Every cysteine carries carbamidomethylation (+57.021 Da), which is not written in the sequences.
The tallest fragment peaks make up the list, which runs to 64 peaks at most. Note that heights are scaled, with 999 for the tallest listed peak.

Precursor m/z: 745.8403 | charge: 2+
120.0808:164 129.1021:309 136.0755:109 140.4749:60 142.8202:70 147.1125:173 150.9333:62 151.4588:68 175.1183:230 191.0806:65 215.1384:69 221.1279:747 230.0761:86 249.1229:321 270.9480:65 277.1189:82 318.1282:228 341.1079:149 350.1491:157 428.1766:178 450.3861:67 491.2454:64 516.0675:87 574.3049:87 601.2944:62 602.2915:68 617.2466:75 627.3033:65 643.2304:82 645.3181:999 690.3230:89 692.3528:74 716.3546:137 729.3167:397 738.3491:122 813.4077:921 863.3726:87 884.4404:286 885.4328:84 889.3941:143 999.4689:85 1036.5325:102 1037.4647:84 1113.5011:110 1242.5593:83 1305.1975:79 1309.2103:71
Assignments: y1 (147.1125) | y5 (491.2454) | y7 (645.3181) | y8 (716.3546) | y9 (813.4077) | y10 (884.4404) | y11 (999.4689) | y13 (1242.5593) | b2 (249.1229) | y1-H2O (129.1021) | y7-H2O (627.3033) | a2 (221.1279) | ND internal (230.0761) | FE internal (277.1189) | PGSAD internal (428.1766) | F immonium (120.0808)
Proposed peptide: TFENDAPAPGSADAK (prob. 99%)
Modified residues: none; Calculated mass: 1489.6685 Da; Intensity explained: 59%; Bond coverage: 8 of 14; Source protein: leucine--tRNA ligase (LOC116308801, A0A6P8J5Z7); Order taken from the database: T1-F2, E3-N4, P9-G10, S11-A14

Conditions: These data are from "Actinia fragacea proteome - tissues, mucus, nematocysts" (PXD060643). The sample was sourced from Actinia fragacea. The sample: material: nematocysts; extract: SDT buffer protein extract, trypsin digest. Digestion enzyme: trypsin. Data were collected on Q Exactive HF.